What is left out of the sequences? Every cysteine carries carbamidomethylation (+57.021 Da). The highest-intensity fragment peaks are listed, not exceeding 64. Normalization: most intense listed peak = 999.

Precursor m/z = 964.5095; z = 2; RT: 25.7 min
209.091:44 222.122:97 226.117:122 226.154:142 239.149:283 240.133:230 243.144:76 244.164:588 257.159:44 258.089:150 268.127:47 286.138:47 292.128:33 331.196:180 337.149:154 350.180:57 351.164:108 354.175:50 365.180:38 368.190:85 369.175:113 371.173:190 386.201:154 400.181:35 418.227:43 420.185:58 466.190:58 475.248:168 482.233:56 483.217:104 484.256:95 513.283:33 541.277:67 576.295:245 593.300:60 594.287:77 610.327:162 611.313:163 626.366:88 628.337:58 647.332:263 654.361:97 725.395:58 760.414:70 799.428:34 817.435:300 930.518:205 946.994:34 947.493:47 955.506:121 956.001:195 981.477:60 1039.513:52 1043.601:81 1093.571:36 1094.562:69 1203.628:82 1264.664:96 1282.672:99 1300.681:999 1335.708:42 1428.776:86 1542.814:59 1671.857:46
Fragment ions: y2 +PK = 244.164; y3 +S = 331.196; y4 +S = 418.227; y5 +G = 475.248; y6 +T = 576.295; y7 +A = 647.332; y8 +L = 760.414; y9 +G = 817.435; y10 +L = 930.518; y11 +I = 1043.601; y12 +C = 1203.628; y13 +P = 1300.681; y14 +K = 1428.776; y15 +N = 1542.814; y16 +E = 1671.857; b2 +QK = 257.159; b3 +E = 386.201; b5 +NK = 628.337; b6 +P = 725.395; y2-18 = 226.154; y13-18 = 1282.672; b2-18 = 239.149; b2-17 = 240.133; b3-18 = 368.190; b3-17 = 369.175; b4-18 = 482.233; b4-17 = 483.217; b5-18 = 610.327; b5-17 = 611.313; b8-17 = 981.477; b9-18 = 1093.571; b9-17 = 1094.562; b11-17 = 1264.664; b12-17 = 1335.708; precursor-18^2 = 955.506; precursor-17^2 = 956.001; internal NK = 243.144; internal PC = 258.089; internal PCI = 371.173; internal PCIL = 484.256; internal PCILG = 541.277; internal PCILGL = 654.361
First choice: QKENKPCILGLATGSSPK - secure
Mods: only the fixed ones | Formula: C82H142N24O27S | Theoretical neutral mass: 1927.0197 Da | Precursor error: -7.9 ppm | Intensity explained: 82% | Bond coverage: 15 of 17 | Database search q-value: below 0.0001 | Organism: Flavobacterium johnsoniae | Neutral mass: 1927.004 Da

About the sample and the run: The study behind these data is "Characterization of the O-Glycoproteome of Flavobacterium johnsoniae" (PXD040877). The sample derives from Flavobacterium johnsoniae UW101. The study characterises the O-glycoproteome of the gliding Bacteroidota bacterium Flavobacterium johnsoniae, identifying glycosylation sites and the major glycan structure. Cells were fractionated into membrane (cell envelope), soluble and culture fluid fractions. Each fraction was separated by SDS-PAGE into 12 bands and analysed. Recorded for this sample: strain: UW101; material: soluble fraction; extract: SDS-PAGE gel bands, trypsin digest. Protease: trypsin. Instrument used: Orbitrap Fusion Lumos.